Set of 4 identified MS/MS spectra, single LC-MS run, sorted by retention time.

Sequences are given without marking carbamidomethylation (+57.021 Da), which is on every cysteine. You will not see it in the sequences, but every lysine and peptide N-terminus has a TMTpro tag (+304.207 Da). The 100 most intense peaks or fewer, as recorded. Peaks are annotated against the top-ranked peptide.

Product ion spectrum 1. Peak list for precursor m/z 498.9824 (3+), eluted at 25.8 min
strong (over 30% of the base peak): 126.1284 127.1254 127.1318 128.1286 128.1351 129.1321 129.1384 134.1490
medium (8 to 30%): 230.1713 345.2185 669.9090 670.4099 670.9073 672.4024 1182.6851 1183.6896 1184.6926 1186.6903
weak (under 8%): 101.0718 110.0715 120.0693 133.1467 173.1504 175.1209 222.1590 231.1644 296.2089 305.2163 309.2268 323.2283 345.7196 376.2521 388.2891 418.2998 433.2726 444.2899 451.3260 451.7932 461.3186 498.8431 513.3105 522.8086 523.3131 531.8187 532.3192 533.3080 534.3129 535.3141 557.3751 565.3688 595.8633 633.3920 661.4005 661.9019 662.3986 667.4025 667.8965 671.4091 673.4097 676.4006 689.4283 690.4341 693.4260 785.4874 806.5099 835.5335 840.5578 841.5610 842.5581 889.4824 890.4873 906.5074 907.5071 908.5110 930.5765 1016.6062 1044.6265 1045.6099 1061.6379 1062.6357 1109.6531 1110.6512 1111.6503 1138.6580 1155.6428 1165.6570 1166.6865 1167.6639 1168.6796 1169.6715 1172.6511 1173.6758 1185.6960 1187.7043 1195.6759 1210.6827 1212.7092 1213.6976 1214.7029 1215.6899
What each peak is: [(451.3260, "y1 +K"), (565.3688, "y2 +N"), (693.4260, "y3 +Q"), (806.5099, "y4 +I"), (461.3186, "b1 +R"), (231.1644, "b1^2"), (689.4283, "b3 +LD"), (345.2185, "b3^2"), (930.5765, "b5 +IQ"), (1044.6265, "b6 +N"), (522.8086, "b6^2"), (676.4006, "y3-NH3"), (1016.6062, "y6-H2O"), (557.3751, "b2-NH3"), (672.4024, "b3-NH3"), (785.4874, "b4-NH3"), (101.0718, "immonium Q"), (305.2163, "cleaved tag"), (126.1284, "reporter"), (127.1254, "reporter"), (127.1318, "reporter"), (128.1286, "reporter"), (128.1351, "reporter"), (129.1321, "reporter"), (129.1384, "reporter"), (133.1467, "reporter"), (134.1490, "reporter"), (345.7196, "b3^2 13C"), (673.4097, "b3-NH3 13C"), (690.4341, "b3 13C")]
Proposed sequence: RLDIQNK (95%)
Calculated monoisotopic mass: 1493.9175 Da; Cleavages seen: 5 of 6; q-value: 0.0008; Measured neutral mass: 1493.925 Da

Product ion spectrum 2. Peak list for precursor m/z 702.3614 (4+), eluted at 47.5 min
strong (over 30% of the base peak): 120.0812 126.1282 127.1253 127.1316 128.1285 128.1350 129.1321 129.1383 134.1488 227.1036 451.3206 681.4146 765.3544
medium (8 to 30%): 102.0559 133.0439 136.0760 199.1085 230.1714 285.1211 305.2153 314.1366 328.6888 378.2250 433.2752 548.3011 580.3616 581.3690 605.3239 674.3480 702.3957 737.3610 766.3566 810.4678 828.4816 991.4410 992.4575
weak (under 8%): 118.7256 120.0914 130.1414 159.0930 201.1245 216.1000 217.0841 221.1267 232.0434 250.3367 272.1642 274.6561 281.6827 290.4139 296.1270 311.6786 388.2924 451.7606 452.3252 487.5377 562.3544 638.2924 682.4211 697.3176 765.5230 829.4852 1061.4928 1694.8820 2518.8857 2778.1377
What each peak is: [(451.3206, "y1 +K"), (580.3616, "y2 +E"), (681.4146, "y3 +T"), (828.4816, "y4 +F"), (433.2752, "b1 +Q"), (548.3011, "b2 +D"), (605.3239, "b3 +G"), (765.3544, "b4 +C"), (991.4410, "b6 +PE"), (562.3544, "y2-H2O"), (281.6827, "y2-H2O^2"), (810.4678, "y4-H2O"), (737.3610, "a4"), (199.1085, "internal PE-CO"), (201.1245, "internal SL"), (216.1000, "internal SQ"), (217.0841, "internal ES"), (227.1036, "internal PE"), (296.1270, "internal PES-H2O"), (314.1366, "internal PES"), (102.0559, "immonium E"), (120.0812, "immonium F"), (133.0439, "immonium C(cam)"), (305.2153, "cleaved tag"), (126.1282, "reporter"), (127.1253, "reporter"), (127.1316, "reporter"), (128.1285, "reporter"), (128.1350, "reporter"), (129.1321, "reporter"), (129.1383, "reporter"), (130.1414, "reporter"), (134.1488, "reporter"), (452.3252, "y1 13C"), (581.3690, "y2 13C"), (682.4211, "y3 13C"), (766.3566, "b4 13C"), (829.4852, "y4 13C")]
Proposed sequence: QDGCPESQSVSLASEVFTEK (90%)
Calculated monoisotopic mass: 2805.3988 Da; Cleavages seen: 9 of 19; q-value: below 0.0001; Measured neutral mass: 2805.416 Da

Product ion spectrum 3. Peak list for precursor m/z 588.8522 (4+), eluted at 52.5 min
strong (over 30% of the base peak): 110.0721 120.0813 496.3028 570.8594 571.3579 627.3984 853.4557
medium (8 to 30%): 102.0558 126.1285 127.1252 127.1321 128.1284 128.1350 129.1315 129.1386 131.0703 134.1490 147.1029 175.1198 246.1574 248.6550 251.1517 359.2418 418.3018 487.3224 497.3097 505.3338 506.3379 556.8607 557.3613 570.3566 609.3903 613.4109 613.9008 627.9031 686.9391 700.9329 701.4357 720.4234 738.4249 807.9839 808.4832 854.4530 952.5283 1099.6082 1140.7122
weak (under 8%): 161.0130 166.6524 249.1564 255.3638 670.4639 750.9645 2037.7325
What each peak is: [(175.1198, "y1 +R"), (246.1574, "y2 +A"), (359.2418, "y3 +L"), (496.3028, "y4 +H"), (248.6550, "y4^2"), (609.3903, "y5 +L"), (738.4249, "y6 +E"), (853.4557, "y7 +D"), (952.5283, "y8 +V"), (1099.6082, "y9 +F"), (418.3018, "b1 +L"), (1140.7122, "b8"), (570.8594, "b8^2"), (627.3984, "b9^2 +I"), (700.9329, "b10^2 +F"), (807.9839, "b12^2 +VD"), (720.4234, "y6-H2O"), (670.4639, "b3-NH3"), (251.1517, "internal LH"), (102.0558, "immonium E"), (110.0721, "immonium H"), (120.0813, "immonium F"), (126.1285, "reporter"), (127.1252, "reporter"), (127.1321, "reporter"), (128.1284, "reporter"), (128.1350, "reporter"), (129.1315, "reporter"), (129.1386, "reporter"), (134.1490, "reporter"), (497.3097, "y4 13C"), (571.3579, "b8^2 13C"), (627.9031, "b9^2 13C"), (701.4357, "b10^2 13C"), (808.4832, "b12^2 13C"), (854.4530, "y7 13C")]
Proposed sequence: LLRPAVGEIFVDELHLAR (99%)
Calculated monoisotopic mass: 2351.3650 Da; Cleavages seen: 11 of 17; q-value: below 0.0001; Measured neutral mass: 2351.380 Da

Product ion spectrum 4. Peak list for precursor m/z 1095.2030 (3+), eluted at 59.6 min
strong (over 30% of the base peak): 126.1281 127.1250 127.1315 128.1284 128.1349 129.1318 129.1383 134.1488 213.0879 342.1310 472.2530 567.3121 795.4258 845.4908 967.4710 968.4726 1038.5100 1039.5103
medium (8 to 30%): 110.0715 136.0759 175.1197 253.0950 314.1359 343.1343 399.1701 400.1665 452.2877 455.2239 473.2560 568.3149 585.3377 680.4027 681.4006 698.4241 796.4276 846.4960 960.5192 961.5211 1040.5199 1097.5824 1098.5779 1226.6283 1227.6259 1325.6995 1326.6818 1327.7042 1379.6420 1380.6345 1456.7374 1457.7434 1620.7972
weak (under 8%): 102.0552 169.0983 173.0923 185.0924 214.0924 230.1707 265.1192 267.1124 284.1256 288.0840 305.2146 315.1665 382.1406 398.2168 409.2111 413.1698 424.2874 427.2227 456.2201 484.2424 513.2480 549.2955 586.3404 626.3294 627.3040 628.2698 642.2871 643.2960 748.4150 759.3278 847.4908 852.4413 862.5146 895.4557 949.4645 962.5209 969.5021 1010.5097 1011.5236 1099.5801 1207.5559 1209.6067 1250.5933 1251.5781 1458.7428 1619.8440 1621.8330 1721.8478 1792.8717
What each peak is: [(175.1197, "y1 +R"), (472.2530, "y4 +PAE"), (585.3377, "y5 +L"), (698.4241, "y6 +I"), (845.4908, "y7 +F"), (960.5192, "y8 +D"), (1097.5824, "y9 +H"), (549.2955, "y9^2"), (1226.6283, "y10 +E"), (1325.6995, "y11 +V"), (1456.7374, "y12 +M"), (452.2877, "b1 +F"), (567.3121, "b2 +D"), (680.4027, "b3 +L"), (795.4258, "b4 +D"), (852.4413, "b5 +G"), (967.4710, "b6 +D"), (1038.5100, "b7 +A"), (1250.5933, "b9 +PD"), (1379.6420, "b10 +E"), (455.2239, "y4-NH3"), (1209.6067, "y10-NH3"), (949.4645, "b6-H2O"), (424.2874, "a1"), (169.0983, "internal AP"), (173.0923, "internal AT"), (185.0924, "internal PD-CO"), (213.0879, "internal PD"), (253.0950, "internal HD"), (265.1192, "internal TY"), (267.1124, "internal EH"), (284.1256, "internal DAP"), (288.0840, "internal DGD"), (342.1310, "internal PDE"), (382.1406, "internal EHD"), (400.1665, "internal HDF"), (413.1698, "internal APDE"), (513.2480, "internal HDFI"), (627.3040, "internal PDEIAT"), (102.0552, "immonium E"), (110.0715, "immonium H"), (136.0759, "immonium Y"), (305.2146, "cleaved tag"), (126.1281, "reporter"), (127.1250, "reporter"), (127.1315, "reporter"), (128.1284, "reporter"), (128.1349, "reporter"), (129.1318, "reporter"), (129.1383, "reporter"), (134.1488, "reporter"), (214.0924, "internal PD 13C"), (343.1343, "internal PDE 13C"), (473.2560, "y4 13C"), (568.3149, "b2 13C"), (586.3404, "y5 13C"), (681.4006, "b3 13C"), (796.4276, "b4 13C"), (846.4960, "y7 13C"), (961.5211, "y8 13C"), (962.5209, "y8 13C2"), (968.4726, "b6 13C"), (1039.5103, "b7 13C"), (1040.5199, "b7 13C2"), (1098.5779, "y9 13C"), (1099.5801, "y9 13C2"), (1227.6259, "y10 13C"), (1380.6345, "b10 13C"), (1457.7434, "y12 13C"), (1458.7428, "y12 13C2")]
Proposed sequence: FDLDGDAPDEIATYMVEHDFILPAER (99%)
Calculated monoisotopic mass: 3282.5716 Da; Cleavages seen: 19 of 25; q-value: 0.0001; Measured neutral mass: 3282.587 Da

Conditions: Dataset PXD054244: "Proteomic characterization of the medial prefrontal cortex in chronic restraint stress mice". Biological source: Mus musculus. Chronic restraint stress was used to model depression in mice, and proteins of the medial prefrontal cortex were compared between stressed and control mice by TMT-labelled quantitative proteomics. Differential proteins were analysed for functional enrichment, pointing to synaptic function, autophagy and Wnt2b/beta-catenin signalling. Experimental condition: material: medial prefrontal cortex. Protein digestion was performed with trypsin. Measurements were performed with Orbitrap Fusion Lumos as the instrument.